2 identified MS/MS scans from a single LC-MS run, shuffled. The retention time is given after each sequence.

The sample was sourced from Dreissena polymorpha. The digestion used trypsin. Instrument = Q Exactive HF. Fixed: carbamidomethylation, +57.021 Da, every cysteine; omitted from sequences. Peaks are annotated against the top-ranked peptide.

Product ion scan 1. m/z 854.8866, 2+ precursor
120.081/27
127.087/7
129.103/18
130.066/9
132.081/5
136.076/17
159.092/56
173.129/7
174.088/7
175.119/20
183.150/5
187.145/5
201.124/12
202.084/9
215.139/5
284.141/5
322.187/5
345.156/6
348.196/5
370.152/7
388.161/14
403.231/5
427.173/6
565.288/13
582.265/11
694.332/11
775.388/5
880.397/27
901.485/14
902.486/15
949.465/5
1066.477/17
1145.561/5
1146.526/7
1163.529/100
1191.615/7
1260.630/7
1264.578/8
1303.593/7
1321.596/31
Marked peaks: immonium F at 120.081, immonium W at 159.092, a2 at 174.088, y1 at 175.119, b2 at 202.084, PW internal at 284.141, y2 at 322.187, WGT internal at 345.156, b3-18 at 370.152, b3 at 388.161, b4-18 at 427.173, y4 at 565.288, y9^2 at 582.265, y5 at 694.332, y7 at 880.397, y8 at 1066.477, y9 at 1163.529, y10 at 1264.578, y11-18 at 1303.593, y11 at 1321.596
Peptide call: NSWGTPWGEEGWFR, probability 0.90
Recorded at 79.5 min

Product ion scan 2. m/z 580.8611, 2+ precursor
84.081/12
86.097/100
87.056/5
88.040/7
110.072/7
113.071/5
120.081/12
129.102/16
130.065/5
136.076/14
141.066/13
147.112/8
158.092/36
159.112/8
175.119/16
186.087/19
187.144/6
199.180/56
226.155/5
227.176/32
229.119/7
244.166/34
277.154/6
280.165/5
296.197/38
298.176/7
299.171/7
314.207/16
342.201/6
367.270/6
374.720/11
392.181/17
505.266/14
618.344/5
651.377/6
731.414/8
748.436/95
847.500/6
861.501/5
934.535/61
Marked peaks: immonium L/I at 86.097, immonium Y at 136.076, y1-17 at 158.092, y1 at 175.119, a2 at 199.180, b2 at 227.176, LY internal at 277.154, PSI-18 internal at 280.165, b3-18 at 296.197, PSI internal at 298.176, b3 at 314.207, y6^2 at 374.720, y5 at 651.377, y6-17 at 731.414, y6 at 748.436, y7 at 847.500, y8 at 934.535
Peptide call: LLSVPSILYR, probability 0.90
Recorded at 75.1 min